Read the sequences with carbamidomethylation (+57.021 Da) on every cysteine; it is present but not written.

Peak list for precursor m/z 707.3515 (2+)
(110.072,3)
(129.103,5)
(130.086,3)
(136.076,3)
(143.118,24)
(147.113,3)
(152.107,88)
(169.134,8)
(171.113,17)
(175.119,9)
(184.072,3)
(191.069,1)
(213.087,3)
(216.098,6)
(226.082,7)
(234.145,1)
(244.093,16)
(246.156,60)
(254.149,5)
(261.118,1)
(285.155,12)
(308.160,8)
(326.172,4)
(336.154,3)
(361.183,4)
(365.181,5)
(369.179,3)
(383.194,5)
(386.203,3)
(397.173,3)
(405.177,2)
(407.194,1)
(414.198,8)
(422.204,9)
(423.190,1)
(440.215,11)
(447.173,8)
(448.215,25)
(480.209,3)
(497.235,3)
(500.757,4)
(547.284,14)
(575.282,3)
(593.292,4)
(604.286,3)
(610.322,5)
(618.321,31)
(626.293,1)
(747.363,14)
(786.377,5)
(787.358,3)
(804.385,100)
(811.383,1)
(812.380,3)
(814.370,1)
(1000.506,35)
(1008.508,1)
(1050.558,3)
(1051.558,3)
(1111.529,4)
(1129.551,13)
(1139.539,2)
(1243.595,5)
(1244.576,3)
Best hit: GLNEK[+68.0262]GEAVSDAR 99%
PTMs: crotonylation on K5 | Chemical formula: C58H96N18O23 | Theoretical neutral mass: 1412.6896 Da | Precursor error: -0.8 ppm | Explained intensity: 74% | Backbone bonds with an ion: 11 of 12
Assignments:
175.119  y1
246.156  y2
361.183  y3
448.215  y4
547.284  y5
618.321  y6
747.363  y7
804.385  y8
1000.506  y9
500.757  y9^2
1129.551  y10
1243.595  y11
171.113  b2
285.155  b3
414.198  b4
610.322  b5
365.181  y7-18^2
786.377  y8-18
787.358  y8-17
1111.529  y10-18
397.173  b4-17
593.292  b5-17
143.118  a2
386.203  a4
216.098  int. NE-28
226.082  int. NE-18
244.093  int. NE
254.149  int. K[+68.0262]G
308.160  int. EK[+68.0262]-18
326.172  int. EK[+68.0262]
383.194  int. EK[+68.0262]G
422.204  int. NEK[+68.0262]-18
440.215  int. NEK[+68.0262]
497.235  int. NEK[+68.0262]G

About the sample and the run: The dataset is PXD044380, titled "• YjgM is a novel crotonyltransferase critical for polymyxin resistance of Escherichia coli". The material is from Escherichia coli. Experimental condition: material: whole-cell protein; genotype: wild type; extract: crotonyl-lysine peptide enrichment. Digestion protease: trypsin. The instrument in this experiment was Q Exactive; ions were fragmented by HCD.